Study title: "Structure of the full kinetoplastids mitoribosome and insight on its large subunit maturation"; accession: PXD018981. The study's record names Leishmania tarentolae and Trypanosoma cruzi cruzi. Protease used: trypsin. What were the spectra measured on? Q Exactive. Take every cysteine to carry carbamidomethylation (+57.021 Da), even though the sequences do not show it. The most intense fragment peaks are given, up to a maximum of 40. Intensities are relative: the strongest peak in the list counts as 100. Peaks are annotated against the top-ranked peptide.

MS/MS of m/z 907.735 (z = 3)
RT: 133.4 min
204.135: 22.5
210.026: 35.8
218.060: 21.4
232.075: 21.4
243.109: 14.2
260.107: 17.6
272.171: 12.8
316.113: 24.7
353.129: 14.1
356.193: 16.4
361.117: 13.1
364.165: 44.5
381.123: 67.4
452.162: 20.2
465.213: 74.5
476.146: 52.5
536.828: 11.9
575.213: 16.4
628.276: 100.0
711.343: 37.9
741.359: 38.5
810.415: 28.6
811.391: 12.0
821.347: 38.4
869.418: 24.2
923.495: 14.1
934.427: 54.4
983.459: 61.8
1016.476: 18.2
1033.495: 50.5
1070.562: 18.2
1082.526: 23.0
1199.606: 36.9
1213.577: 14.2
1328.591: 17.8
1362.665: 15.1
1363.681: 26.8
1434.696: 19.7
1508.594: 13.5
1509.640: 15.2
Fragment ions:
204.135 → y2 +GK
364.165 → y3 +C
465.213 → y4 +T
628.276 → y5 +Y
741.359 → y6 +I
869.418 → y7 +Q
983.459 → y8 +N
1082.526 → y9 +V
1213.577 → y10 +M
1328.591 → y11 +D
821.347 → b7
934.427 → b8 +I
1033.495 → b9 +V
1016.476 → b9-NH3
218.060 → internal-CG
232.075 → internal-CA
243.109 → internal-NQ
260.107 → internal-VC
316.113 → internal-AED
356.193 → internal-NQI
361.117 → internal-CAE
476.146 → internal-CAED
Peptide: DKYNNADIVCAEDMVNQIYTCGK
Probability correct: 99%
Monoisotopic mass: 2720.1880 Da
Share of listed intensity explained: 65%
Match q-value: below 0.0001
Order not shown by the fragments: D1-D7, C10-E12, G22-K23